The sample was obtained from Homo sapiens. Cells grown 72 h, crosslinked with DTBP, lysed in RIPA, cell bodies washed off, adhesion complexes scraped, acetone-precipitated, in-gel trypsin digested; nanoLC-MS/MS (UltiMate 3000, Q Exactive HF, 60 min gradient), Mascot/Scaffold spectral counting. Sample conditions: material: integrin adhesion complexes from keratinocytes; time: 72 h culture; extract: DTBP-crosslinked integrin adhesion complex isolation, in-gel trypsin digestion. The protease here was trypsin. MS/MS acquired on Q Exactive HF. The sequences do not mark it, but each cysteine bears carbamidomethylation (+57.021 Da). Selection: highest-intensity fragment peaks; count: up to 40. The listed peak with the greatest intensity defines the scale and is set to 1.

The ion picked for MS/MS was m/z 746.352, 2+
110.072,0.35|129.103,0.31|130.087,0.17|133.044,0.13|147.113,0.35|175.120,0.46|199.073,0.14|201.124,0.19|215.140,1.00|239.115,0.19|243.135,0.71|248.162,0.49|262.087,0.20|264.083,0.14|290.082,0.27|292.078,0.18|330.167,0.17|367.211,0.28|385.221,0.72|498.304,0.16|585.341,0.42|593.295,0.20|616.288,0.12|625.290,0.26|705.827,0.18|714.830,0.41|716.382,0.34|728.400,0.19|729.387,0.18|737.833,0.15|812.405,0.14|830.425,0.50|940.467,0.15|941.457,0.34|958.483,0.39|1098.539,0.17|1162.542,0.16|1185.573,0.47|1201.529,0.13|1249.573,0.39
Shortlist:
1) LESGM(ox)QNMSIHTK [confident]
Modifications: oxidation on M5; Chemical formula: C60H102N18O22S2; Calculated mass: 1490.6857 Da; Intensity explained: 77%; Bond coverage: 10 of 12; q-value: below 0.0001; Protein match: Keratin, type II cytoskeletal 8 (KRT8, P05787); Location: 402-414; Protein's organism: Homo sapiens
Peak annotations:
110.072,0.35 (H immonium)|129.103,0.31 (y1-H2O)|130.087,0.17 (y1-NH3)|133.044,0.13 (?)|147.113,0.35 (y1)|175.120,0.46 (?)|199.073,0.14 (?)|201.124,0.19 (int(SI))|215.140,1.00 (a2)|239.115,0.19 (int(HT))|243.135,0.71 (b2)|248.162,0.49 (y2)|262.087,0.20 (?)|264.083,0.14 (?)|290.082,0.27 (?)|292.078,0.18 (?)|330.167,0.17 (b3)|367.211,0.28 (y3-H2O)|385.221,0.72 (y3)|498.304,0.16 (y4)|585.341,0.42 (y5)|593.295,0.20 (y11-CH4SO++)|616.288,0.12 (y11-H2O++)|625.290,0.26 (y11++)|705.827,0.18 (?)|714.830,0.41 (?)|716.382,0.34 (y6)|728.400,0.19 (?)|729.387,0.18 (?)|737.833,0.15 (?)|812.405,0.14 (y7-H2O)|830.425,0.50 (y7)|940.467,0.15 (y8-H2O)|941.457,0.34 (y8-NH3)|958.483,0.39 (y8)|1098.539,0.17 (y10-CH4SO)|1162.542,0.16 (y10)|1185.573,0.47 (y11-CH4SO)|1201.529,0.13 (?)|1249.573,0.39 (y11)